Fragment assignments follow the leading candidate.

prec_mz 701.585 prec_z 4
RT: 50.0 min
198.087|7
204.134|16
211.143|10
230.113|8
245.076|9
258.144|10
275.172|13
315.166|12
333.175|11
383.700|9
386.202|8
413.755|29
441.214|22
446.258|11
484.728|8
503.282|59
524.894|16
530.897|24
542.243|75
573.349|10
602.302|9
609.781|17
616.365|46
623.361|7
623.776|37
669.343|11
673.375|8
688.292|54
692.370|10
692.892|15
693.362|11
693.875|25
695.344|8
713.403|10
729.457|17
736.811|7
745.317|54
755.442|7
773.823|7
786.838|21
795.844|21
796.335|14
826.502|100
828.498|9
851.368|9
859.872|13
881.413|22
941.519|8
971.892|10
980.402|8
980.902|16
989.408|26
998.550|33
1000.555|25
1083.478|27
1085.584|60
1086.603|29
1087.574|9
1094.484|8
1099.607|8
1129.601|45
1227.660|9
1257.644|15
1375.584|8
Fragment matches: 204.13 = y2; 333.18 = y3; 446.26 = y4; 503.28 = y5; 616.37 = y6; 729.46 = y7; 826.50 = y8; 413.76 = y8^2+; 941.52 = y9; 998.55 = y10; 1085.58 = y11; 383.70 = b8^2+; 881.41 = b9; 441.21 = b9^2+; 484.73 = b10^2+; 1083.48 = b11; 542.24 = b11^2+; 623.78 = b12^2+; 1375.58 = b13; 688.29 = b13^2+; 745.32 = b14^2+; 795.84 = b15^2+; 530.90 = b15^3+; 859.87 = b16^2+; 989.41 = b19^2+; 1094.48 = b21^2+; 315.17 = y3-H2O; 736.81 = b14-NH3^2+; 786.84 = b15-H2O^2+; 851.37 = b16-NH3^2+; 980.40 = b19-H2O^2+; 980.90 = b19-NH3^2+; 211.14 = internal PL; 230.11 = internal TQ
Candidate peptides:
#1 LSRHGSGADSDYENTQSGDPLLGLEGK - 0.99
Mods: none
Theoretical neutral mass: 2802.3056 Da
Cleavages seen: 18 of 26
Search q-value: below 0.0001
Protein match: ARF GTPase-activating protein GIT1 (Git1, Q68FF6)
Measured neutral mass: 2802.311 Da
Stretches of unproven order: L1-A8, G26-K27

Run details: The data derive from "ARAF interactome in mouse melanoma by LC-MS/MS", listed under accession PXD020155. Sample origin: Mus musculus. Proteins were proteolysed with trypsin. MS instrument: Q Exactive HF-X | fragmentation: HCD.